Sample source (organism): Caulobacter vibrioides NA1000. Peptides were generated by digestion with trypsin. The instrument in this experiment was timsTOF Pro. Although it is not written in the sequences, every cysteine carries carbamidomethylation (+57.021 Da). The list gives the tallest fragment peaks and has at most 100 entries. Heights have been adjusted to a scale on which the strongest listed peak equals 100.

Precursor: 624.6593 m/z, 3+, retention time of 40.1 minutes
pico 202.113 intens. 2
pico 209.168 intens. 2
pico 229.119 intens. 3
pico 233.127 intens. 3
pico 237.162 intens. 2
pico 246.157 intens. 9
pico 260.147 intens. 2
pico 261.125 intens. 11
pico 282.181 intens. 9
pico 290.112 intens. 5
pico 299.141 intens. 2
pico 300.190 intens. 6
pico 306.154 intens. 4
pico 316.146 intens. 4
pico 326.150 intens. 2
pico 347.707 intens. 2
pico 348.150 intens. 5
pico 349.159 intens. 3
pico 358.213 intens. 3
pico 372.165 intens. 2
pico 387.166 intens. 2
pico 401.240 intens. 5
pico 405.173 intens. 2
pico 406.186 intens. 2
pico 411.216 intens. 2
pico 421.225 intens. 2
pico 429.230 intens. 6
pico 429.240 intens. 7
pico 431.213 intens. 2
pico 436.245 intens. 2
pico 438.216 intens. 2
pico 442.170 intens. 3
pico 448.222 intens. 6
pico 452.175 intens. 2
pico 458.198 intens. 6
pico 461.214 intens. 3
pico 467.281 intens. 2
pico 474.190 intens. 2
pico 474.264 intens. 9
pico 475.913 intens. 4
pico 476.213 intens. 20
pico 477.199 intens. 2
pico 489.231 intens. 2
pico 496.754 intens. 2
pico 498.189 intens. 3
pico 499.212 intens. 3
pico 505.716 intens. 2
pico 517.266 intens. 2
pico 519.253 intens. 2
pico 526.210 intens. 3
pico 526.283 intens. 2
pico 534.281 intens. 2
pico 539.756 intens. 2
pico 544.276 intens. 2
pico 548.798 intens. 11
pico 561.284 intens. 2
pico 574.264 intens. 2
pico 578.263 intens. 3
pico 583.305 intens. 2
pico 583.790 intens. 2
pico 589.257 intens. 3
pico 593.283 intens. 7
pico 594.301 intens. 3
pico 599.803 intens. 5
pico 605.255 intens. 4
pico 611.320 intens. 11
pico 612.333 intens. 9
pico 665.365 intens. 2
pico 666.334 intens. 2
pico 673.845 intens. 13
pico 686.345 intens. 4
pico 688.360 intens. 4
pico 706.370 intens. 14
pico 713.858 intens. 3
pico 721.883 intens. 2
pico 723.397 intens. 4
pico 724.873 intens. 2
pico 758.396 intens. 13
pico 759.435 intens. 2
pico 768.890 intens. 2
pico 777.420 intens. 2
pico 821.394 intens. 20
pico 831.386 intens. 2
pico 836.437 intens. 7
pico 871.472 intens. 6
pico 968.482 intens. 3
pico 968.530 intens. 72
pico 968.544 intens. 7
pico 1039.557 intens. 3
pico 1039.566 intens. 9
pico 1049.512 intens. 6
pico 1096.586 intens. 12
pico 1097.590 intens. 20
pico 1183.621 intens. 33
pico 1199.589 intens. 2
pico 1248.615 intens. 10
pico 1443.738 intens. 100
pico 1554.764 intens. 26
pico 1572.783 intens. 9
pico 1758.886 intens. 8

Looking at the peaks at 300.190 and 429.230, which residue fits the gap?
The step is 129.040; glutamate (E) has residue mass 129.043 and matches it.

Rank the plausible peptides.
{"LSVEPYSGAPLFHLDAR": 0.99}

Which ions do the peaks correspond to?
internal-VE 229.12 | internal-PY-CO 233.13 | y2 246.16 | internal-PY 261.13 | b3-H2O 282.18 | b3 300.19 | internal-PLF 358.21 | a4 401.24 | b4-H2O 411.22 | b4 429.23 | y7++ 436.25 | y4 474.26 | internal-PYSGA 476.21 | internal-EPYS 477.20 | internal-VEPY 489.23 | b5 526.28 | y10++ 548.80 | y11-H2O++ 583.31 | y11-NH3++ 583.79 | y5-NH3 594.30 | y5 611.32 | y12++ 673.85 | y13-NH3++ 713.86 | y6 758.40 | y15++ 836.44 | y7 871.47 | y8 968.53 | y9 1039.57 | y10 1096.59 | y11 1183.62 | y13 1443.74 | y14-H2O 1554.76 | y14 1572.78 | y16 1758.89
Probably mixed in: EADLDLWTMR [z=2] - y4 593.28 | y5 706.37 | y6 821.39 | y8 1049.51